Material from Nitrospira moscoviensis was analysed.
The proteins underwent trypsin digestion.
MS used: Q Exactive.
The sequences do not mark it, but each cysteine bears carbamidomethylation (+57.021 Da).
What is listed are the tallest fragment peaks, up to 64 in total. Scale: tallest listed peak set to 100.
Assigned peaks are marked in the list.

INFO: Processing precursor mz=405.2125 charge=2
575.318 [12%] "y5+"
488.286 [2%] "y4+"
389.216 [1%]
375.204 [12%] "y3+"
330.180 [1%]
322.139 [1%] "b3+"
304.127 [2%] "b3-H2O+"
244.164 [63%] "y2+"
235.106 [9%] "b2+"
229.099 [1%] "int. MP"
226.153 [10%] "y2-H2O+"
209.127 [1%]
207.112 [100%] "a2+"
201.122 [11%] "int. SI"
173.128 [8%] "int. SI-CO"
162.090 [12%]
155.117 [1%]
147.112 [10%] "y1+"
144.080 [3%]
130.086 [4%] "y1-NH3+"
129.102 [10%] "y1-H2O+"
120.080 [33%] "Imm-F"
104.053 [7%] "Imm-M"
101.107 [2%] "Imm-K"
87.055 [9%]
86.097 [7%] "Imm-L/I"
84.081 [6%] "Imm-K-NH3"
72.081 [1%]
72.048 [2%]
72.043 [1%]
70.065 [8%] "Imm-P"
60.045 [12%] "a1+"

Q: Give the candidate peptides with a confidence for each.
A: SFSIMPK
How sure: very strong

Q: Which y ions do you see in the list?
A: y1, y2, y3, y4 and y5.

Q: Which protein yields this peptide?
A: Putative Thiosulfate sulfurtransferase GlpE (NITMOv2_4164, A0A0K2GI61), residues 2 to 8.

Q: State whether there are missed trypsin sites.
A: No, none.

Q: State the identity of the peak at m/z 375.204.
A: m/z 375.204 is labelled y3+, which refers to the last 3 residues (MPK), charge 1+.